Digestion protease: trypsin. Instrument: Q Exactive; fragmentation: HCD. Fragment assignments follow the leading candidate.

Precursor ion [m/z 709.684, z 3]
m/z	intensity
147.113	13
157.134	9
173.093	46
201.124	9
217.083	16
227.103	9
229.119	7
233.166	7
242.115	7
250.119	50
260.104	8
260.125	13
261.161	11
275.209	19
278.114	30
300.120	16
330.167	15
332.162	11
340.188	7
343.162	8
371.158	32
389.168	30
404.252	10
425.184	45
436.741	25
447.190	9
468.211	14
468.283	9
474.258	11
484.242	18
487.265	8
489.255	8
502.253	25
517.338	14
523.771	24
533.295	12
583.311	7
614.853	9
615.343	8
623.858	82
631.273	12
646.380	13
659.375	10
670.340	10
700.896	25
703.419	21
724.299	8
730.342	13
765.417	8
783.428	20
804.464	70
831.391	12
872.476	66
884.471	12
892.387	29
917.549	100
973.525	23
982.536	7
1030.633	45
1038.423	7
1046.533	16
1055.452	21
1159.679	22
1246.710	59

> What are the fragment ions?
533.295 is y_5; 646.380 is y_6; 872.476 is y_8; 436.741 is y_8²⁺; 973.525 is y_9; 487.265 is y_9²⁺; 278.114 is b_2; 425.184 is b_3; 724.299 is b_6; 892.387 is b_8; 1055.452 is b_9; 260.104 is b_2-H2O; 1038.423 is b_9-NH3; 250.119 is a_2; 300.120 is PSD internal; 332.162 is FPS internal; 340.188 is PEI internal; 371.158 is SDPA internal; 447.190 is FPSD internal; 468.211 is PSDPA internal; 468.283 is PEIK internal; 583.311 is PEIKD internal; 631.273 is PSDPAY internal; 670.340 is PEIKDS internal

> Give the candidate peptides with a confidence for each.
NYFPSDPAYVTPEIKDSLA
Confidence: confident, 99%

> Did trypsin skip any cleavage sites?
The enzyme failed to cut after K15, giving a count of 1.

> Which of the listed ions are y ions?
y5, y6, y8 and y9.